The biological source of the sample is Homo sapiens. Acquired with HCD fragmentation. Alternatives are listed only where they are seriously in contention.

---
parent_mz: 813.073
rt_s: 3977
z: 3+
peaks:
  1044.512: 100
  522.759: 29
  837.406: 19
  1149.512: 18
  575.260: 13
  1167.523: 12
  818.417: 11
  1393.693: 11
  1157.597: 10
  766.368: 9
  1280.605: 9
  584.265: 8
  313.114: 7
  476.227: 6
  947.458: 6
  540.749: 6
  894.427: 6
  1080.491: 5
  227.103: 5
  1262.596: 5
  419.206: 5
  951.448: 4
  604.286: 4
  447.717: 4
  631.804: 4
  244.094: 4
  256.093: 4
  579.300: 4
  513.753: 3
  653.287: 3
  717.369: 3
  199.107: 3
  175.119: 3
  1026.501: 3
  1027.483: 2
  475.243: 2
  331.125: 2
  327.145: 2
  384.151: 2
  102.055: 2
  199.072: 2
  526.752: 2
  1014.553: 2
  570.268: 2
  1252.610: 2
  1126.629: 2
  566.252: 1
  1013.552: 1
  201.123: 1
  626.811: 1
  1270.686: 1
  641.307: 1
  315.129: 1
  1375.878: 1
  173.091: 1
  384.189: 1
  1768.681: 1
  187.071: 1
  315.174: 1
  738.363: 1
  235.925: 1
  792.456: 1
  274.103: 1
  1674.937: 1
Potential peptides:
- HLQNC(cam)LAGGESLLPETLENWR	0.99
Monoisotopic mass: 2436.1856 Da
From protein: Acyl-coenzyme A synthetase ACSM2B, mitochondrial (ACSM2B, Q68CK6)
Organism: Homo sapiens
Observed mass: 2436.197 Da
Interpreted peaks:
  102.055 imm E
  175.119 y1
  187.071 internal-GE
  199.107 internal-PE-CO
  201.123 internal-SL
  227.103 internal-PE
  244.094 internal-EN
  256.093 internal-GES-H2O
  274.103 internal-GES
  315.129 internal-AGGE
  327.145 b5++
  331.125 internal-GGES
  419.206 b7++
  447.717 b8++
  475.243 y3
  476.227 b9++
  513.753 y8-H2O++
  522.759 y8++
  540.749 b10++
  575.260 b11-H2O++
  579.300 y9++
  584.265 b11++
  604.286 y4
  631.804 b12-H2O++
  653.287 b5
  717.369 y5
  766.368 b6
  818.417 y6
  837.406 b7
  894.427 b8
  947.458 y7
  951.448 b9
  1026.501 y8-H2O
  1027.483 y8-NH3
  1044.512 y8
  1080.491 b10
  1149.512 b11-H2O
  1157.597 y9
  1167.523 b11
  1252.610 a12
  1262.596 b12-H2O
  1270.686 y10
  1280.605 b12
  1393.693 b13